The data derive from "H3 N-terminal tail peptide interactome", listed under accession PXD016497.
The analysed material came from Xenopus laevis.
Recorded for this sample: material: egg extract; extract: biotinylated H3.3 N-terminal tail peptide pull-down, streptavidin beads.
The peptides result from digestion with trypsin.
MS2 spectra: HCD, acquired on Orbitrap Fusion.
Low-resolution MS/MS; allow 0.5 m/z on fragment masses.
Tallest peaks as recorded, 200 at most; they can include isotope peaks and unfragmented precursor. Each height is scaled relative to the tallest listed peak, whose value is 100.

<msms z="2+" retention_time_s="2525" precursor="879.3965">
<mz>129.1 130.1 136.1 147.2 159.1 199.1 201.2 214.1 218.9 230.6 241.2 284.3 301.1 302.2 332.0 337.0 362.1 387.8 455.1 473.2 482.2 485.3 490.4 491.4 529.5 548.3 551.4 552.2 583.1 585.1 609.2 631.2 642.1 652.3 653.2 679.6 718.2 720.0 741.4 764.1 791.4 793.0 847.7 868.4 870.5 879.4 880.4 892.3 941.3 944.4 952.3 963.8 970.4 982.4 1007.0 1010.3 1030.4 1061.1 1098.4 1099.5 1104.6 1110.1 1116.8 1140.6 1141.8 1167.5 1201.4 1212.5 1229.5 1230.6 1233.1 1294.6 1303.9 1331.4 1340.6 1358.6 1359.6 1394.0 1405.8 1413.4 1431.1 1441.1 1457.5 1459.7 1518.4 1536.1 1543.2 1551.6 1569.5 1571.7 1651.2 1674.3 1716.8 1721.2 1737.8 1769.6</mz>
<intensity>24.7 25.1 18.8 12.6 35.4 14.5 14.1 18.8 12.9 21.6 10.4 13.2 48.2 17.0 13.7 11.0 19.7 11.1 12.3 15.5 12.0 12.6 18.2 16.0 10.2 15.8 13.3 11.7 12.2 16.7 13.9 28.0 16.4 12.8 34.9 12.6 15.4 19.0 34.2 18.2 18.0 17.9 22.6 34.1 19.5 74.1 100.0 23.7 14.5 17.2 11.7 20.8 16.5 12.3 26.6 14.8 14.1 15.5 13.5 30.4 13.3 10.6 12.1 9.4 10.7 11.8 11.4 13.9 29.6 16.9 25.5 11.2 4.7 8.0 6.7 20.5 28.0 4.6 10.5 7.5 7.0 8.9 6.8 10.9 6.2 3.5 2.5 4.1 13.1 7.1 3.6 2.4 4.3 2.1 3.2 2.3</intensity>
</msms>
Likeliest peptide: WNVEMETSQYQGSAK
Estimated probability: 0.99
Molecular formula: C75H112N20O27S
Monoisotopic mass: 1756.7726 Da
Precursor error: +3.3 ppm
Bonds covered: 11 of 14
Assigned peaks: y1 = 147.2, y4 = 362.1, y5 = 490.4, y6 = 653.2, y8 = 868.4, y9^2 = 485.3, y10 = 1098.4, y11 = 1229.5, y12 = 1358.6, y12^2 = 679.6, y13 = 1457.5, y14 = 1571.7, b2 = 301.1, y1-H2O = 129.1, y2-NH3 = 201.2, y9-NH3 = 952.3, y11-NH3 = 1212.5, y12-H2O = 1340.6, b2-NH3 = 284.3, precursor-H2O^2 = 870.5, immonium Y = 136.1, y11 iso1 = 1230.6